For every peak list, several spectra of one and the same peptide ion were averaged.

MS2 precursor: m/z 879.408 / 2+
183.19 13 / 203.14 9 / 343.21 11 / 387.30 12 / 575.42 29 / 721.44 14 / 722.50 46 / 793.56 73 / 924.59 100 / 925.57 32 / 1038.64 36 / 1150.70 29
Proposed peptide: GC(cam)TSSDILMAFDEAIK (90%)
Formula: C74H120N18O27S2; Theoretical neutral mass: 1756.8012 Da; Residues whose order the peaks leave open: G1-D6, D12-K16
Peak labels:
mz,ion
575.42,y5
721.44,b7
722.50,y6
793.56,y7
924.59,y8
925.57,y8 13C
1150.70,y10

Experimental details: Species: Zea mays. The experiment used HCD for fragmentation. The fragment scans are low resolution (about ±0.5 m/z).